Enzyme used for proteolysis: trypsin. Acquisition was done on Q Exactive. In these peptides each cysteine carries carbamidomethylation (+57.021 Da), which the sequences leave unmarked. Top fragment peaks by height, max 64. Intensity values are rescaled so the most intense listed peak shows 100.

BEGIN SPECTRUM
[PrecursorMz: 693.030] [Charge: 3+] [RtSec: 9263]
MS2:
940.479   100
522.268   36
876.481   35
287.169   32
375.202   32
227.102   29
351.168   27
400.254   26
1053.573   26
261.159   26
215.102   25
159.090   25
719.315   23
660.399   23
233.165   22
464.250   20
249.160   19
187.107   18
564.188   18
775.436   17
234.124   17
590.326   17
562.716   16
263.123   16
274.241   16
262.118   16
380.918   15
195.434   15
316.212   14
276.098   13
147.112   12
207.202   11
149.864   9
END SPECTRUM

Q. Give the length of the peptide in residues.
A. Residue count: 17.

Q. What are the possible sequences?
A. IFNFLPEYITDFIIGM(+15.99)K
Chance of being right: 0.99

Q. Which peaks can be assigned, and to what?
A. 147.11 y1; 233.17 a2; 261.16 b2; 287.17 y3-CH4SO; 351.17 y3; 375.20 b3; 400.25 y4-CH4SO; 464.25 y4; 522.27 b4; 775.44 y7-CH4SO; 876.48 y8-CH4SO; 940.48 y8; 1053.57 y9

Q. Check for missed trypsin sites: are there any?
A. No missed cleavages.

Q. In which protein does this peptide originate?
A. guanylate cyclase (MEDL_68695, A0A8S3VPQ6), residues 880 to 896.

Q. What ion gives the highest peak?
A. At m/z 940.479 the ion is y8, which denotes the last 8 residues (TDFIIGMK), charge 1+.